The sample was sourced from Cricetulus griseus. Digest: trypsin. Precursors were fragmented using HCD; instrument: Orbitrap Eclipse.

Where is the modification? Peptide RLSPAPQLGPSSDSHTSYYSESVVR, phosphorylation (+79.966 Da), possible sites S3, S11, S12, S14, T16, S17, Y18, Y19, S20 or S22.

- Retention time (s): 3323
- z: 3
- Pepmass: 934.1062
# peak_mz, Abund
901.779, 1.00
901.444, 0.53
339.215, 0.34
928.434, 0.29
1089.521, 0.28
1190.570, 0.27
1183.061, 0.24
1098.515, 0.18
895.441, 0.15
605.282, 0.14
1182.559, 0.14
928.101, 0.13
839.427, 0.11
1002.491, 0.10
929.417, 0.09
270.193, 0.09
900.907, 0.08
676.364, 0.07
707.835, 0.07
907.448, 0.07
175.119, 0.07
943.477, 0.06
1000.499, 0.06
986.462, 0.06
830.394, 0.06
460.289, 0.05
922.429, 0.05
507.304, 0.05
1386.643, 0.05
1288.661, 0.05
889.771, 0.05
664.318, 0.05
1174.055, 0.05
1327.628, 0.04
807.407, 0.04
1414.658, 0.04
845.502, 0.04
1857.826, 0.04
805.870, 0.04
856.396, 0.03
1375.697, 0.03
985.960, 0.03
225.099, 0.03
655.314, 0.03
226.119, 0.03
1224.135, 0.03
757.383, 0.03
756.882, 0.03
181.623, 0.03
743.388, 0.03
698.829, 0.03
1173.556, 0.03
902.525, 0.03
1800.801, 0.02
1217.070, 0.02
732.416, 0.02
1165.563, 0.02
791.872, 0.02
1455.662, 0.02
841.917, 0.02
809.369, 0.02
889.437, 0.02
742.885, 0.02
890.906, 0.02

S3 fits b5 at 605.282, y20^2 at 1098.515 and y22^2 at 1182.559; the alternative, S11, fails to. Supporting ion data: b5 at 605.282, y20^2 at 1098.515 and y22^2 at 1182.559. Fit: S3, not S12. Localization to S3 is in line with b5 at 605.282, y20^2 at 1098.515 and y22^2 at 1182.559; localization to S14 is not. The modification lies on S3, hence RLS(+79.97)PAPQLGPSSDSHTSYYSESVVR.

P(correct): 99%
Explained peaks:
y1: 175.119
int. SH: 225.099
int. PQ: 226.119
b2: 270.193
b3-98: 339.215
y4: 460.289
b5-98: 507.304
b5: 605.282
y11-18^2: 655.314
y11^2: 664.318
y6: 676.364
y12-18^2: 698.829
y12^2: 707.835
b7-98: 732.416
b15-98^2: 756.882
b15-98^2 M+1: 757.383
b15^2: 805.870
b16-98^2: 807.407
b7: 830.394
y7: 839.427
b8-98: 845.502
b16^2: 856.396
b17-18^2: 890.906
y16^2: 900.907
prec-98^3: 901.444
prec-98^3 M+1: 901.779
b9-98: 902.525
prec-18^3: 928.101
prec-17^3: 928.434
y17^2: 929.417
b8: 943.477
y18^2: 985.960
y18^2 M+1: 986.462
b9: 1000.499
y8: 1002.491
y9: 1089.521
y20^2: 1098.515
y22-17^2: 1174.055
y22^2: 1182.559
y22^2 M+1: 1183.061
y10: 1190.570
y23-98^2: 1217.070
b13-98: 1288.661
y11: 1327.628
b14-98: 1375.697
b13: 1386.643
y12: 1414.658
b14-18: 1455.662
y16: 1800.801
y17: 1857.826